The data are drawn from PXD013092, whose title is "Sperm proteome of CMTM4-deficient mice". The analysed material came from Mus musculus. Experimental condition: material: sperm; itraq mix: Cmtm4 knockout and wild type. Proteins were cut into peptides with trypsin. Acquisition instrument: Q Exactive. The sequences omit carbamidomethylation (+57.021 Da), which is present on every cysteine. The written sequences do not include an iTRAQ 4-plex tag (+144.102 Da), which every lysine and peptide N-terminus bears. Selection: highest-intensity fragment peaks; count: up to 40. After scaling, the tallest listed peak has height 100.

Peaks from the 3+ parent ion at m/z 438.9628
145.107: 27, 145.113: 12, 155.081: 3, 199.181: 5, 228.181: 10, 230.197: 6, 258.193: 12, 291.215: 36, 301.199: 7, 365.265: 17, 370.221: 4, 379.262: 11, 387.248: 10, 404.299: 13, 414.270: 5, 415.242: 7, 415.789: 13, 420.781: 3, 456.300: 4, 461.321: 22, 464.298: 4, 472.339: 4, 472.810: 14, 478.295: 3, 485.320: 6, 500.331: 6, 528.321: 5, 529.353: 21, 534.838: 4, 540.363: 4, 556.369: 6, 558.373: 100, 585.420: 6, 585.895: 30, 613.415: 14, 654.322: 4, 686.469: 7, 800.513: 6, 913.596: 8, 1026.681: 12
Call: LLNKPGLK (45%); alternatively ILNKPGLK (45%)
Mass alone cannot separate the I and L versions.
Marked peaks under the best match:
558.373	y4+
291.215	y1+
461.321	y3+
529.353	y7++
472.810	y6++
415.789	y5++
404.299	y2+
258.193	b1+
379.262	b4++
387.248	NK internal
500.331	LNK internal
230.197	a1+
485.320	b3+
456.300	b6++
464.298	y6-NH3++
540.363	y4-H2O+
155.081	PG internal